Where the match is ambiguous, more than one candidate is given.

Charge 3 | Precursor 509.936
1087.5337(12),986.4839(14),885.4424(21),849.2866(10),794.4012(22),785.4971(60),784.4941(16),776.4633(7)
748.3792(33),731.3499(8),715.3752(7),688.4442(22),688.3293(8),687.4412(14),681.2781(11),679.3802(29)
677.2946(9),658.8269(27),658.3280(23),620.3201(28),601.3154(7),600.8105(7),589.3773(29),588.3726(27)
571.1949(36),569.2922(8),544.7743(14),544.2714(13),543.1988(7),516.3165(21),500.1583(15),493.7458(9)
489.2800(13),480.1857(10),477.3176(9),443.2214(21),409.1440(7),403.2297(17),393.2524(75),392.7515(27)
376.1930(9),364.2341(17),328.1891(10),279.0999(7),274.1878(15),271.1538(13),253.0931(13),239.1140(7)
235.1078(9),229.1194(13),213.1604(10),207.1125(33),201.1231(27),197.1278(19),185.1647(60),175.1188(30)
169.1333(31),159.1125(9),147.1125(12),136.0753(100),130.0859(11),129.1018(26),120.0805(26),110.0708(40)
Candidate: VIDITTHQMLSGGR
Conf.: near certain
Alternatives: none close
Mods: none
Formula: C64H110N20O21S
Monoisotopic mass: 1526.7875 Da
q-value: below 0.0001
Protein's organism: Toxoplasma gondii
Measured neutral mass: 1526.786 Da
Peak labels: 175.1188: y1 | 376.1930: y4 | 489.2800: y5 | 620.3201: y6 | 748.3792: y7 | 885.4424: y8 | 443.2214: y8++ | 986.4839: y9 | 493.7458: y9++ | 1087.5337: y10 | 544.2714: y10++ | 600.8105: y11++ | 658.3280: y12++ | 213.1604: b2 | 328.1891: b3 | 271.1538: y3-H2O | 731.3499: y7-NH3 | 185.1647: a2 | 110.0708: immonium H | 544.7743: y10++ M+1 | 601.3154: y11++ M+1 | 658.8269: y12++ M+1

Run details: Sample source (organism): Toxoplasma gondii ME49. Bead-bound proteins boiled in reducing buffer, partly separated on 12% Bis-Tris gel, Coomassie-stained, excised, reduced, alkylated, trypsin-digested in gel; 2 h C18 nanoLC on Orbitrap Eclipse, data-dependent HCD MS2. Conditions of this sample: strain: ME49; extract: in-gel tryptic digest. The protease used was trypsin. MS/MS acquired on Orbitrap Eclipse.